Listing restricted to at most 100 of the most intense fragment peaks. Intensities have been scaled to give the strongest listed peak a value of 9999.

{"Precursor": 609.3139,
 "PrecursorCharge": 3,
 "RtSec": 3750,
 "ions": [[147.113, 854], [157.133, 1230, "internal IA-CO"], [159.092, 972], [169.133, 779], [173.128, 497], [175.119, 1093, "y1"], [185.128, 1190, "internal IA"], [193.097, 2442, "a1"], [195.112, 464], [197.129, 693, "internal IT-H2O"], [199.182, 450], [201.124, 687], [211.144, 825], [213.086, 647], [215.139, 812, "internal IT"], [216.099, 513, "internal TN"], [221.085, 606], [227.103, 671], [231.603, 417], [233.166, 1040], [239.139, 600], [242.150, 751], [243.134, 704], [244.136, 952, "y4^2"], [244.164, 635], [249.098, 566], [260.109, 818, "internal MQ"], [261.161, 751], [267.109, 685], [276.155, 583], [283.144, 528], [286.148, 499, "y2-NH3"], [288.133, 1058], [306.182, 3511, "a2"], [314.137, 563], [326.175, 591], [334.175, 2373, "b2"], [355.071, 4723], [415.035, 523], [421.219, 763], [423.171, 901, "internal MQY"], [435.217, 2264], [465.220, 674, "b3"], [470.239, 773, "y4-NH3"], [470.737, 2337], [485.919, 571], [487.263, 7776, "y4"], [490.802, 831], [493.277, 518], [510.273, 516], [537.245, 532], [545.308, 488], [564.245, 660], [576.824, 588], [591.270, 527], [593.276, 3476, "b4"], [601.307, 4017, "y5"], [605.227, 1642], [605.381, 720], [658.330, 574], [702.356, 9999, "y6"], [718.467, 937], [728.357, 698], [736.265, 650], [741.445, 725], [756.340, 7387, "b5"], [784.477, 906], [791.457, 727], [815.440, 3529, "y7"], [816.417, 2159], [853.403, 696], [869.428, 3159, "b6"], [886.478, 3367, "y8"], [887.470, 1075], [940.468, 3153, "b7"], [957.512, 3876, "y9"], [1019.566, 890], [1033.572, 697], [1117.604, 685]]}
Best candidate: (cam)-YIMQYIAAITNPSQR (60%)

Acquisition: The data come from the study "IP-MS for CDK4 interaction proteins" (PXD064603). Sample: Homo sapiens. The sample: strain: HEK-293T; material: cells; genotype: Flag-CDK4 overexpression; treatment: anti-Flag immunoprecipitation; time: 48 h after transfection; extract: Flag M2-agarose pull-down, SDS-PAGE. Cleaved with trypsin. Measured on Orbitrap Fusion Lumos (HCD).